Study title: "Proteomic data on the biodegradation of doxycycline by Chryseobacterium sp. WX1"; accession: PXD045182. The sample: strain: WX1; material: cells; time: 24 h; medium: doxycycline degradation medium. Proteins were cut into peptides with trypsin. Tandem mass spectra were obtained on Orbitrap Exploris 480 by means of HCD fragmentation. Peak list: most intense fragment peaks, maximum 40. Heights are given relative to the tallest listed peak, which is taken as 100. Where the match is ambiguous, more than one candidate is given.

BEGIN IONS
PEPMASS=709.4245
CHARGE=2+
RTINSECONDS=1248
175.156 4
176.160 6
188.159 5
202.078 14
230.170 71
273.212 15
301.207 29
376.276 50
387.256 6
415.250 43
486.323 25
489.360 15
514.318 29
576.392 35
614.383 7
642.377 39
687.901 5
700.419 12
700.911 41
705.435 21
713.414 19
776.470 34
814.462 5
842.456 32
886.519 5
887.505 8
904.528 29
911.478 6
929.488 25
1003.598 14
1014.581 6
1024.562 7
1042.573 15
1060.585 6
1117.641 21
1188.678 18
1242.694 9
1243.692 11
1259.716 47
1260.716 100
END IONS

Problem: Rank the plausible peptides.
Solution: [+229.1629]-ANVQAESIK[+229.1629] (99%)

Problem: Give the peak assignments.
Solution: {"230.170": "tag ion", "273.212": "a1", "301.207": "b1", "376.276": "y1", "387.256": "a2", "415.250": "b2", "486.323": "a3", "489.360": "y2", "514.318": "b3", "576.392": "y3", "614.383": "a4", "642.377": "b4", "700.419": "prec-H2O²⁺", "700.911": "prec-NH3²⁺", "705.435": "y4", "713.414": "b5", "776.470": "y5", "814.462": "a6", "842.456": "b6", "886.519": "y6-H2O", "887.505": "y6-NH3", "904.528": "y6", "911.478": "b7-H2O", "929.488": "b7", "1003.598": "y7", "1014.581": "a8", "1024.562": "b8-H2O", "1042.573": "b8", "1117.641": "y8"}

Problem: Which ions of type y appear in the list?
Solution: y1, y2, y3, y4, y5, y6, y7 and y8.

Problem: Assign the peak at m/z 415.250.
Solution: The identity of the m/z 415.250 peak is b2: the first 2 residues (AN), charge 1+.